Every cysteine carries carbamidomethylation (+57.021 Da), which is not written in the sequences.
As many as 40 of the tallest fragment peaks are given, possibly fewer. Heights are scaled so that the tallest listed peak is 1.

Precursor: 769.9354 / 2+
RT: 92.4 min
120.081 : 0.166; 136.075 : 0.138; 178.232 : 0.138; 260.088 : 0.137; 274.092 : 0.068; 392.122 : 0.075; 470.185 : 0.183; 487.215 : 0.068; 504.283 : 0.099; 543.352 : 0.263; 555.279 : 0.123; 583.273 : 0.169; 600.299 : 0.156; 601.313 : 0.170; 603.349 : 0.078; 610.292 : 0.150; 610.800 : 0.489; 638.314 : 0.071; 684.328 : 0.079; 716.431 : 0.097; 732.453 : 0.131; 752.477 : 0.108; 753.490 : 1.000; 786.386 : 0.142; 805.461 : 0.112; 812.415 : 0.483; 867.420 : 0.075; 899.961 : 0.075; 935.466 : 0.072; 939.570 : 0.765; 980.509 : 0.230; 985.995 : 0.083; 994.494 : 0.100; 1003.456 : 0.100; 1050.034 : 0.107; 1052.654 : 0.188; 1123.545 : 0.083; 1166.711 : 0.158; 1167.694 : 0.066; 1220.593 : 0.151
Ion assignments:
y5	543.352
y7	753.490
y8	939.570
y9	1052.654
y10	1166.711
b3	260.088
b5	487.215
b6	600.299
b7	786.386
b5-NH3	470.185
b6-NH3	583.273
Call: SGDLNLWPLPVSLK, 90%
Chemical formula: C72H115N17O20; Error: +3.8 ppm; Matched intensity: 45%; Bonds covered: 6 of 13; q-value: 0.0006; Specificity: one end was not made by the enzyme; Residues whose order the peaks leave open: S1-D3, P8-L9, P10-K14

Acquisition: Proteins were cut into peptides with trypsin. The fragmentation method was HCD, and the measurements were made on Orbitrap Fusion Lumos.